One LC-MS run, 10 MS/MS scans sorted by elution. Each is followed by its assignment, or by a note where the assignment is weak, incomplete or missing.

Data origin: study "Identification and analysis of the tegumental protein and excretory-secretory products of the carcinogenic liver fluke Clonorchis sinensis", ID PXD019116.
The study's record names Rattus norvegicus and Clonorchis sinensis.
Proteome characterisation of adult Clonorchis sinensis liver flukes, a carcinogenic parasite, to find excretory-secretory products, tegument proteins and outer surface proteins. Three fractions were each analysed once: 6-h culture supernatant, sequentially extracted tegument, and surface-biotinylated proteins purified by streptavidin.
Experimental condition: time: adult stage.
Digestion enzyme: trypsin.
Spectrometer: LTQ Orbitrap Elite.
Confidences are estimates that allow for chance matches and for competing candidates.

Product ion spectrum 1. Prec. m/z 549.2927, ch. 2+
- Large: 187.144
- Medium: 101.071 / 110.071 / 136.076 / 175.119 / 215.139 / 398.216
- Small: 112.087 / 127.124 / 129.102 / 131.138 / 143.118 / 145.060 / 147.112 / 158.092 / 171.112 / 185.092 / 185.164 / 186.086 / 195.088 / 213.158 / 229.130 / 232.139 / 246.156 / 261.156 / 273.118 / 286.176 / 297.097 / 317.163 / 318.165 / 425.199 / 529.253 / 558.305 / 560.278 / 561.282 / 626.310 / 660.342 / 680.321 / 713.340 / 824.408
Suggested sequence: TLAVSPMHGGK
ID confidence: 0.99
Precursor mass error: +0.8 ppm
Observed mass: 1096.571 Da
Identified fragments: 147.112 (y1) | 261.156 (y3) | 398.216 (y4) | 529.253 (y5) | 626.310 (y6) | 713.340 (y7) | 215.139 (b2) | 286.176 (b3) | 129.102 (y1-H2O) | 187.144 (a2) | 143.118 (internal AV-CO) | 171.112 (internal AV) | 185.092 (internal SP) | 195.088 (internal HG) | 110.071 (H immonium)

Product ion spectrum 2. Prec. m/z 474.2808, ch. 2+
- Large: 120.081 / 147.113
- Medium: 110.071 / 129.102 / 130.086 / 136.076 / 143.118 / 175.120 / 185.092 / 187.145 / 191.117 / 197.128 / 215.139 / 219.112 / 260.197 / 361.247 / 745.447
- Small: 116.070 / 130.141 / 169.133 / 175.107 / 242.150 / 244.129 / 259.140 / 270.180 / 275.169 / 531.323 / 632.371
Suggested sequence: unknown
Observed mass: 946.547 Da

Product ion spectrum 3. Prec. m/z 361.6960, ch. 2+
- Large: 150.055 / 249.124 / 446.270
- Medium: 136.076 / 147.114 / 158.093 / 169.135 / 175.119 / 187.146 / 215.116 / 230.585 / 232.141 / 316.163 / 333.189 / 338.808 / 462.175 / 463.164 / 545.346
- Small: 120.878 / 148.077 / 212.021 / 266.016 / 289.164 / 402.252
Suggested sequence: unassigned
Observed mass: 721.377 Da

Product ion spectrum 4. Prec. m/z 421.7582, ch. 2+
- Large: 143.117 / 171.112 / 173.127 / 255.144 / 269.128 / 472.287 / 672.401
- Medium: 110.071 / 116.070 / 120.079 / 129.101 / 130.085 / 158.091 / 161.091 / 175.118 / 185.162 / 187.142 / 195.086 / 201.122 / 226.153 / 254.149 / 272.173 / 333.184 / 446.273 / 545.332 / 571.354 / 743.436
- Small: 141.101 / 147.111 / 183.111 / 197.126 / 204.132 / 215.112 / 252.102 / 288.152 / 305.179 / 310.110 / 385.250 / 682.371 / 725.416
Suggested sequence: VATVSLPR
ID confidence: 0.95
Precursor mass error: -0.4 ppm
Observed mass: 841.502 Da
Identified fragments: 175.118 (y1) | 272.173 (y2) | 385.250 (y3) | 472.287 (y4) | 672.401 (y6) | 743.436 (y7) | 171.112 (b2) | 158.091 (y1-NH3) | 255.144 (y2-NH3) | 254.149 (b3-H2O) | 143.117 (a2) | 173.127 (internal TV-CO) | 183.111 (internal TV-H2O) | 201.122 (internal TV) | 288.152 (internal TVS)

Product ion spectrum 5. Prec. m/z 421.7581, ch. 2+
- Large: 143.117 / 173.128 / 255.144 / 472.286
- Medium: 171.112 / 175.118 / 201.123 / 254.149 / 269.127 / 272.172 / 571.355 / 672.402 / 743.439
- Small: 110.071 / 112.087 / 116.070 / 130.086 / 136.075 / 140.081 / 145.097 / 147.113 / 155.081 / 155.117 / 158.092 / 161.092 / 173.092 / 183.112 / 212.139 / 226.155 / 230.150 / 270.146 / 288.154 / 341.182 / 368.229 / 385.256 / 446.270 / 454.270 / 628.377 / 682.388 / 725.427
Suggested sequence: VATVSLPR
ID confidence: 0.95
Precursor mass error: -0.6 ppm
Observed mass: 841.502 Da
Identified fragments: 175.118 (y1) | 272.172 (y2) | 385.256 (y3) | 472.286 (y4) | 672.402 (y6) | 743.439 (y7) | 171.112 (b2) | 158.092 (y1-NH3) | 255.144 (y2-NH3) | 368.229 (y3-NH3) | 725.427 (y7-H2O) | 254.149 (b3-H2O) | 143.117 (a2) | 145.097 (internal AT-CO) | 155.081 (internal AT-H2O) | 173.092 (internal AT) | 173.128 (internal TV-CO) | 183.112 (internal TV-H2O) | 201.123 (internal TV) | 270.146 (internal TVS-H2O) | 288.154 (internal TVS) | 112.087 (R-NH3 immonium)

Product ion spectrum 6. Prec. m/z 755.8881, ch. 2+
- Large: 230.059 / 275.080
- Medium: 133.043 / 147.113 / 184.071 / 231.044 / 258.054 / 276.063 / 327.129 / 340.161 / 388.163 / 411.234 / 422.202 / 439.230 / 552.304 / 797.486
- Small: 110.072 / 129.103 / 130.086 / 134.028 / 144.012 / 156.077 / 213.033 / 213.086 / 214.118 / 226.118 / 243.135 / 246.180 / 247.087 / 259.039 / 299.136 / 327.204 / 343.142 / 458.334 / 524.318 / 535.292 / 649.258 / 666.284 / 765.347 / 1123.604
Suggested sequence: C[Carbamidomethyl]NLPDNPGANVLVK
ID confidence: 0.90
Precursor mass error: +0.5 ppm
Observed mass: 1509.762 Da
Identified fragments: 147.113 (y1) | 246.180 (y2) | 458.334 (y4) | 797.486 (y8) | 1123.604 (y11) | 275.080 (b2) | 388.163 (b3) | 129.103 (y1-H2O) | 130.086 (y1-NH3) | 258.054 (b2-NH3) | 133.043 (a1) | 247.087 (a2) | 226.118 (internal PGA) | 327.129 (internal PDN) | 327.204 (internal NVL) | 340.161 (internal NPGA) | 439.230 (internal PGANV)

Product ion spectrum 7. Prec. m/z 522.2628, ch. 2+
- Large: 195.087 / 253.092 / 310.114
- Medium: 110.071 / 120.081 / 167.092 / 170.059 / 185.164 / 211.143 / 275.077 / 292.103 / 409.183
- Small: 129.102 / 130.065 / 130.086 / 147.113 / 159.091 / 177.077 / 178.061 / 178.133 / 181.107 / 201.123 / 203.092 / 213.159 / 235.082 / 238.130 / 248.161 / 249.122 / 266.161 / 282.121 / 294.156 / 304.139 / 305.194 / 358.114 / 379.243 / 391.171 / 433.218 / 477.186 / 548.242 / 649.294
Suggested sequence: no peptide assigned
Observed mass: 1042.511 Da

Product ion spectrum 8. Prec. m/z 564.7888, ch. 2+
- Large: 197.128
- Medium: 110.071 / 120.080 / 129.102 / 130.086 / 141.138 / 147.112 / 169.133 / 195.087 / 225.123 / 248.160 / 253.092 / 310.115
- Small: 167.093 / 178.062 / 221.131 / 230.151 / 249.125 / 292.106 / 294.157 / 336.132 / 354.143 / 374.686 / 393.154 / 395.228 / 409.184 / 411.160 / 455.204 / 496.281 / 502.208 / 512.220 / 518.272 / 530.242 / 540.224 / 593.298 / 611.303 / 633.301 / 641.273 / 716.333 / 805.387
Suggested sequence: no peptide assigned
Observed mass: 1127.563 Da

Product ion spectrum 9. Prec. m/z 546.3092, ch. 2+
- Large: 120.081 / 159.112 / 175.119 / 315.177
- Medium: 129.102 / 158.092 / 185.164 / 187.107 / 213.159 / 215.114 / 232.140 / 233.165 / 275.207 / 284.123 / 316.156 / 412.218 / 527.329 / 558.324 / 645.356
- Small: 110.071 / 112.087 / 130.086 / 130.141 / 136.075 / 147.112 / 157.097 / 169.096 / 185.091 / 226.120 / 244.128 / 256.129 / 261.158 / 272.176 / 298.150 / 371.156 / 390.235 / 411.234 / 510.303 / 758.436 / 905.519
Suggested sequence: SVFLSPADKK
ID confidence: 0.98
Precursor mass error: +1.5 ppm
Observed mass: 1090.604 Da
Identified fragments: 147.112 (y1) | 275.207 (y2) | 390.235 (y3) | 558.324 (y5) | 645.356 (y6) | 758.436 (y7) | 187.107 (b2) | 129.102 (y1-H2O) | 130.086 (y1-NH3) | 169.096 (b2-H2O) | 159.112 (a2) | 256.129 (internal SPA) | 284.123 (internal PAD) | 371.156 (internal SPAD) | 412.218 (internal PADK) | 120.081 (F immonium)

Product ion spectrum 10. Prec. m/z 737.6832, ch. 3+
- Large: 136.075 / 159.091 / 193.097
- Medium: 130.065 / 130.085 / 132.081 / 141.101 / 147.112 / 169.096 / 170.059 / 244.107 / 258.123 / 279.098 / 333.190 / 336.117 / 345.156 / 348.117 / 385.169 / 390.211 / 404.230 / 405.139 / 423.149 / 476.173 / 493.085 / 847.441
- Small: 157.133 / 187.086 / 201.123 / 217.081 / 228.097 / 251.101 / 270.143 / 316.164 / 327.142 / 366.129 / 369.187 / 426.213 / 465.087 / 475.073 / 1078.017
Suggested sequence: unassigned
Observed mass: 2210.028 Da